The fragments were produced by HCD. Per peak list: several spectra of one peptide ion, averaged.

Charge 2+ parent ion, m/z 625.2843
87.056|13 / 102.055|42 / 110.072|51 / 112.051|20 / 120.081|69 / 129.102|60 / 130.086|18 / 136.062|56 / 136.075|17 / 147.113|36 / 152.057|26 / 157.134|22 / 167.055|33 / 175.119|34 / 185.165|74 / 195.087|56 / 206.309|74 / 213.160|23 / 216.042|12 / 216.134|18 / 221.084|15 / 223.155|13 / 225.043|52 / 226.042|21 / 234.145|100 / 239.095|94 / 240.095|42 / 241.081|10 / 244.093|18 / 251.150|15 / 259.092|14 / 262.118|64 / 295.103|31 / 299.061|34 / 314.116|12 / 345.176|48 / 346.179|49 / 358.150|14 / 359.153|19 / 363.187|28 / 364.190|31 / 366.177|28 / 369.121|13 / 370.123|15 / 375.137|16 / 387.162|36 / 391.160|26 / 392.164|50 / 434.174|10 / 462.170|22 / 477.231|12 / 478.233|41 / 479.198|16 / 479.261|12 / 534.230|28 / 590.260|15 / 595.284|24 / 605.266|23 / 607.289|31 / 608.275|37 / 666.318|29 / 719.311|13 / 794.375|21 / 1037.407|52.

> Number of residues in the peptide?
10 residues in total.

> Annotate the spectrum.
175.119 (y1 +R), 595.284 (y5), 666.318 (y6 +A), 794.375 (y7 +Q), 1037.407 (y8 +Y(+79.97)), 213.160 (b2 +VI), 185.165 (a2), 120.081 (immonium F), 136.075 (immonium Y), 216.042 (immonium Y(ph))

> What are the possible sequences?
VIY(+79.97)QAGFTDR (prob. 99%)

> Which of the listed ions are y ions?
y1, y5, y6, y7 and y8.

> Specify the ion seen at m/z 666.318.
The annotation at m/z 666.318 is y6, which stands for the last 6 residues (AGFTDR), charge 1+.